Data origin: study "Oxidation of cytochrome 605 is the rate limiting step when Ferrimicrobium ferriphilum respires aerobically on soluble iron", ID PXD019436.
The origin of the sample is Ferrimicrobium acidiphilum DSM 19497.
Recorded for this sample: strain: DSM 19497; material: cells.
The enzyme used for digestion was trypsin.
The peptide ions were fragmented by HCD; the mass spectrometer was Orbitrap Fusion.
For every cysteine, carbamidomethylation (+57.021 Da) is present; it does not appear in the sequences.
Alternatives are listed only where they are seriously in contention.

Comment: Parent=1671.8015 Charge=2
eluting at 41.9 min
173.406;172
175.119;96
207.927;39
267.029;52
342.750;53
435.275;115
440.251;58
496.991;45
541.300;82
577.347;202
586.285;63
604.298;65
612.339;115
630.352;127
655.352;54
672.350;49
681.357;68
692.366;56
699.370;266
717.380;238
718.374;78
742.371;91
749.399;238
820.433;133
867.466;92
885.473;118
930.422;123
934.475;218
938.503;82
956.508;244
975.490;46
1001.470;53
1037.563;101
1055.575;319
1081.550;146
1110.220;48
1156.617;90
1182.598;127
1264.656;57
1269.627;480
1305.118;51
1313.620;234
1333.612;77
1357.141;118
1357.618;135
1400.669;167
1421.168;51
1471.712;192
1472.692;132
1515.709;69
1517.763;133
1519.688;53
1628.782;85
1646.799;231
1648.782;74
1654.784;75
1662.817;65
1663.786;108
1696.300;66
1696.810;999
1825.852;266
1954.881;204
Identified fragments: y16 at 1696.810; y12 at 1269.627; b12 at 1055.575; y17 at 1825.852; b8-H2O at 699.370; b11 at 956.508; y7 at 749.399; b8 at 717.380; y25^2 at 1313.620; b17 at 1646.799; y9 at 934.475; y18 at 1954.881; y5 at 577.347; y14 at 1471.712; y13 at 1400.669; y10 at 1081.550; b16 at 1517.763; y8 at 820.433; b7 at 630.352; y11 at 1182.598; b10 at 885.473; y26^2 at 1357.141; b7-H2O at 612.339; y3 at 435.275; b12-H2O at 1037.563; y1 at 175.119; b10-H2O at 867.466; b13 at 1156.617; b17-H2O at 1628.782; b6-H2O at 541.300; b11-H2O at 938.503; precursor-H2O^2 at 1662.817; internal PAAVT at 440.251; y6 at 692.366; y28^2 at 1421.168; y25-NH3^2 at 1305.118
Suggested sequence: SLITSGASPAAVTTMEEPQAMSTFNAGDAAFLR
Reliability: confident
Runners-up: -
Modifications: none; Calculated monoisotopic mass: 3341.5908 Da; Precursor error: -0.7 ppm; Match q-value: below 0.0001; Precursor neutral mass: 3341.588 Da